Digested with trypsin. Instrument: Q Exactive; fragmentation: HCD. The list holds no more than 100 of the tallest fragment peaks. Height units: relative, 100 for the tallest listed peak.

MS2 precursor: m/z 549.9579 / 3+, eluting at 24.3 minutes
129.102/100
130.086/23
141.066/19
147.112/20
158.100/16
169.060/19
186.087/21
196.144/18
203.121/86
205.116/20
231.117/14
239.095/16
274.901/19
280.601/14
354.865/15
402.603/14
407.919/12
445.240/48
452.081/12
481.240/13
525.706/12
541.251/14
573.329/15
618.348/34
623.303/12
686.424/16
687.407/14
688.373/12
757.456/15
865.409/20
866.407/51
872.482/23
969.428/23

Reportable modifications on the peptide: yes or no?
No, there is none to report.

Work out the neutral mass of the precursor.
Result 1646.852 Da; calc: (m/z − 1.00728) × 3.

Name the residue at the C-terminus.
K, that is, lysine.

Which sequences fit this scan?
ANSSTTTLDAIKPNSK (99%)

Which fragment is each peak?
129.10: y1-H2O, 130.09: y1-NH3, 147.11: y1, 169.06: b2-NH3, 186.09: b2, 445.24: y4, 573.33: y5, 686.42: y6, 688.37: y13²⁺, 757.46: y7, 872.48: y8

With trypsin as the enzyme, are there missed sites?
The peptide contains none.

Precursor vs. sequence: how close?
From the calculated m/z, 549.9565, an error of +2.6 ppm follows.